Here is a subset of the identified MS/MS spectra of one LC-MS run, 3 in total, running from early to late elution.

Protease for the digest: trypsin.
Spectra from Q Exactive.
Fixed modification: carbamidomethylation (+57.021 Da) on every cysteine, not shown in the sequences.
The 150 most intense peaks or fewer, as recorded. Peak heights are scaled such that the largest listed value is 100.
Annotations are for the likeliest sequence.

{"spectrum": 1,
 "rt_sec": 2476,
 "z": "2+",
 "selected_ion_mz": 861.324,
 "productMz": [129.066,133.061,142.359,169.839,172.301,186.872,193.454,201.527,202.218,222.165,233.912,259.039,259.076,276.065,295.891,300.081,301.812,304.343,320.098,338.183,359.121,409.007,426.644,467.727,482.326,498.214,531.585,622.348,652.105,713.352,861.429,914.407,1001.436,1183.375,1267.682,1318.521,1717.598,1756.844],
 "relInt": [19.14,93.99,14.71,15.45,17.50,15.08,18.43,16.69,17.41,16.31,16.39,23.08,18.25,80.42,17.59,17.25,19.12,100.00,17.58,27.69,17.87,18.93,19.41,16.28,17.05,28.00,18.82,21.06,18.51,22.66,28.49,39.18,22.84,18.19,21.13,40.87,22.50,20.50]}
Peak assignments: 338.183: y2, 498.214: y3, 914.407: y7, 1001.436: y8, 1318.521: y11, 276.065: b2, 359.121: int(QDD)
Matches: {"DCQDDSSSDTLCYR": 0.90}
Modified residues: only the fixed ones

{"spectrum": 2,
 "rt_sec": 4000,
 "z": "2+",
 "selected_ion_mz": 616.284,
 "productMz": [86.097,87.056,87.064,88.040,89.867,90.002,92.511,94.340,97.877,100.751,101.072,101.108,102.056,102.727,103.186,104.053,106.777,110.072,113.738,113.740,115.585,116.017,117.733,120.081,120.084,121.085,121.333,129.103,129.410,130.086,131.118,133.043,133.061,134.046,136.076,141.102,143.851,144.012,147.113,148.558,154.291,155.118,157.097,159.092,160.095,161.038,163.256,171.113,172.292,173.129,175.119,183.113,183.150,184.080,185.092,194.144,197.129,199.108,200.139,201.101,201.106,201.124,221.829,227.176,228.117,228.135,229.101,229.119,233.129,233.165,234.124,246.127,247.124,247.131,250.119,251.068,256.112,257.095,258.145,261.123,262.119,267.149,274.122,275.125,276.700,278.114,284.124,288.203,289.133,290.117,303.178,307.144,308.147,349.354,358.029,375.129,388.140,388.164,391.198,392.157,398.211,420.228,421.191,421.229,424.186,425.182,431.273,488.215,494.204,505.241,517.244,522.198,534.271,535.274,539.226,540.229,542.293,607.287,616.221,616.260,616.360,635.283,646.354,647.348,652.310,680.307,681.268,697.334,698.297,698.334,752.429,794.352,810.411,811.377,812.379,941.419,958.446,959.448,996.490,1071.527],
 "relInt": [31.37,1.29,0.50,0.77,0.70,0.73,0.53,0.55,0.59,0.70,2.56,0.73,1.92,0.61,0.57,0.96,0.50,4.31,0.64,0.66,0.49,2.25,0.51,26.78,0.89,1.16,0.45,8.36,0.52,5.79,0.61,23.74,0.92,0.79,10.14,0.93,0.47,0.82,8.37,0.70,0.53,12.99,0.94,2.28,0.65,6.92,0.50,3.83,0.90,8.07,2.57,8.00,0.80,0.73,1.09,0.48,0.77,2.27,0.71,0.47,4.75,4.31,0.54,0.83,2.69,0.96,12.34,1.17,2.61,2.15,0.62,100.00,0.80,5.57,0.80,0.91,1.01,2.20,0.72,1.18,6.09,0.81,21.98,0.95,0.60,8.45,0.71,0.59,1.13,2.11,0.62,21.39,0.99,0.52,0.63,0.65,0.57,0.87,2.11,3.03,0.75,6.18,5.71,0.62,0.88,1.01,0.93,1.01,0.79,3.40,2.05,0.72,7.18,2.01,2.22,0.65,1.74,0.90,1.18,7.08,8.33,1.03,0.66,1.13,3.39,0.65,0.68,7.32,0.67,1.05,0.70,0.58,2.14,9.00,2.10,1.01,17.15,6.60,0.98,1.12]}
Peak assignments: 147.113: y1, 307.144: y2, 420.228: y3, 534.271: y4, 697.334: y5, 811.377: y6, 958.446: y7, 1071.527: y8, 274.122: b2, 421.191: b3, 698.297: b5, 129.103: y1-H2O, 130.086: y1-NH3, 289.133: y2-H2O, 290.117: y2-NH3, 517.244: y4-NH3, 680.307: y5-NH3, 794.352: y6-NH3, 941.419: y7-NH3, 256.112: b2-H2O, 681.268: b5-NH3, 133.043: a1, 246.127: a2, 200.139: int(NL-CO), 228.135: int(NL), 234.124: int(FN-CO), 250.119: int(NY-CO), 262.119: int(FN), 278.114: int(NY), 388.164: int(NLC), 391.198: int(YNL), 392.157: int(NYN), 425.182: int(FNY), 505.241: int(NYNL), 539.226: int(FNYN), 86.097: imm(L/I), 87.056: imm(N), 101.108: imm(K), 120.081: imm(F), 136.076: imm(Y), 121.085: imm(F) isotope, 134.046: a1 isotope, 247.131: a2 isotope, 275.125: b2 isotope, 308.147: y2 isotope, 421.229: y3 isotope, 535.274: y4 isotope, 540.229: int(FNYN) isotope, 698.334: y5 isotope, 812.379: y6 isotope, 959.448: y7 isotope
Matches: {"CLFNYNLCK": 0.99}
Modified residues: only the fixed ones

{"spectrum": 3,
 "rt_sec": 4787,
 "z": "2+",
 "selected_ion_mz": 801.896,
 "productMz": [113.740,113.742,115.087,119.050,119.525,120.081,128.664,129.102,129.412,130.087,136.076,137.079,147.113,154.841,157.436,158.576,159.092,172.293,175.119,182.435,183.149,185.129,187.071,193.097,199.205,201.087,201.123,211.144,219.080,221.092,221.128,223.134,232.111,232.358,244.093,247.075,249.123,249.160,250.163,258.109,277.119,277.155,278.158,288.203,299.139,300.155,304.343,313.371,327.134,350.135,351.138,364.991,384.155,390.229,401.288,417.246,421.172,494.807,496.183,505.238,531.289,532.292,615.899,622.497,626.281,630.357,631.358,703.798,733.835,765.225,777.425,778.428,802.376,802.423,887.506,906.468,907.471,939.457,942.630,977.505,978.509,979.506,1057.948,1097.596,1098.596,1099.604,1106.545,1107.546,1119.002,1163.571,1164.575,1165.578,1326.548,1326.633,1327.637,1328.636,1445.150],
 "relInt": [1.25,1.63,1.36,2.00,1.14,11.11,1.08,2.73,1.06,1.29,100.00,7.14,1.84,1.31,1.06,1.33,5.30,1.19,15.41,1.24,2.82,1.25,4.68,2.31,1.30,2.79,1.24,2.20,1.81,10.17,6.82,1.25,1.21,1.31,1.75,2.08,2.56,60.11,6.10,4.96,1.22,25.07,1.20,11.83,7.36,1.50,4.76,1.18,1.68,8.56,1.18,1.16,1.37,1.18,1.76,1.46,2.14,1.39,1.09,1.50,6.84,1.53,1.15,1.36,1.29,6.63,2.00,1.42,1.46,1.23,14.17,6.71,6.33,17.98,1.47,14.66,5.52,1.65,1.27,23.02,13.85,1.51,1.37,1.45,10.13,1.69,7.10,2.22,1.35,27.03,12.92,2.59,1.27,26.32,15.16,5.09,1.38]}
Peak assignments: 175.119: y1, 288.203: y2, 417.246: y3, 531.289: y4, 630.357: y5, 777.425: y6, 906.468: y7, 977.505: y8, 1106.545: y9, 1163.571: y10, 1326.633: y11, 277.155: b2, 626.281: b5, 249.160: a2, 187.071: int(GE), 193.097: int(YG-CO), 201.087: int(EA), 221.092: int(YG), 244.093: int(NE), 249.123: int(EF-CO), 258.109: int(GEA), 277.119: int(EF), 299.139: int(YY-CO), 327.134: int(YY), 350.135: int(YGE), 384.155: int(YYG), 421.172: int(YGEA), 120.081: imm(F), 136.076: imm(Y), 137.079: imm(Y) isotope, 250.163: a2 isotope, 278.158: b2 isotope, 351.138: int(YGE) isotope, 532.292: y4 isotope, 631.358: y5 isotope, 778.428: y6 isotope, 907.471: y7 isotope, 978.509: y8 isotope, 979.506: y8 2nd isotope, 1107.546: y9 isotope, 1164.575: y10 isotope, 1165.578: y10 2nd isotope, 1327.637: y11 isotope, 1328.636: y11 2nd isotope
Matches: {"LYYGEAEFVNELR": 0.99}
Modified residues: none